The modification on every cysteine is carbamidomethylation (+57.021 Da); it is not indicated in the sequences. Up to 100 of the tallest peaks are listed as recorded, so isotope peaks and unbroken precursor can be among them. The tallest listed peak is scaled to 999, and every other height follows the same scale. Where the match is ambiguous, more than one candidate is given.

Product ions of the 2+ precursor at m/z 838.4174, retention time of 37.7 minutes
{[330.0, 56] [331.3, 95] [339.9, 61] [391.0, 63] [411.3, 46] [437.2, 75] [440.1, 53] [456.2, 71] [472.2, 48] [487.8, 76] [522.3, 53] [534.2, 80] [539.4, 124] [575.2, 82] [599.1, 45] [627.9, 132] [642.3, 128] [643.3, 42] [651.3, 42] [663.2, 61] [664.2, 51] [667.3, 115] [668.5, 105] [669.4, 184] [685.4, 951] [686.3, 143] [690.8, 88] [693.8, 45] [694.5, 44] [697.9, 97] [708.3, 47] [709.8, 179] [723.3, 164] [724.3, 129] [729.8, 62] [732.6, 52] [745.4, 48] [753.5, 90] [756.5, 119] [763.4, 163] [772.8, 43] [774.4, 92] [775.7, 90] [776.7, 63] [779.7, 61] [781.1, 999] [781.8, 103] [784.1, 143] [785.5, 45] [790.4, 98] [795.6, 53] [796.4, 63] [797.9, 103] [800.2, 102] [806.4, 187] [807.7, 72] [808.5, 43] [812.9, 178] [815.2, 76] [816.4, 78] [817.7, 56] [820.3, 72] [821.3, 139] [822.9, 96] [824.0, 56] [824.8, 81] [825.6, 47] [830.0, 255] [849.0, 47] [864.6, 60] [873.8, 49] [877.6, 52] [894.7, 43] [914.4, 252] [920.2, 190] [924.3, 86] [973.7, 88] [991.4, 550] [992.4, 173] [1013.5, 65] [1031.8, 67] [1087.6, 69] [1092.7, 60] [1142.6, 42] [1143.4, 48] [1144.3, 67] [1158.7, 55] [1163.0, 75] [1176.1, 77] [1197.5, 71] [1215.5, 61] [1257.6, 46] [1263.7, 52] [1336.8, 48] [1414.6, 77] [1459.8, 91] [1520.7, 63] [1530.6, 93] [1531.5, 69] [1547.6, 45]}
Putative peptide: DFRDEVSAAPNQQAK
P(correct): 0.99
Other contenders: none
Chemical formula: C70H110N22O26 | Precursor error: +14.4 ppm | Order not fixed by the main ion series: F2-R3, S7-A8, P10-K15
Fragment ions: y6 685.4 | y7 756.5 | y9 914.4 | y10 1013.5 | y11 1142.6 | y12 1257.6 | y14++ 781.1 | b4 534.2 | b5 663.2 | b8 920.2 | b9 991.4 | y4-H2O 456.2 | y6-H2O 667.3 | b6-NH3 745.4 | a7 821.3 | y6 iso1 686.3 | b9 iso1 992.4

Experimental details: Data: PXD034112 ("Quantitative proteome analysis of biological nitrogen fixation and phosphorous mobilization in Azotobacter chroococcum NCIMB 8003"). The sample: organism: Azotobacter chroococcum; strain: NCIMB 8003; material: cells. Enzymatic digestion was performed using trypsin. Setup: Orbitrap Fusion, CID. The fragment scans are low resolution (about ±0.5 m/z).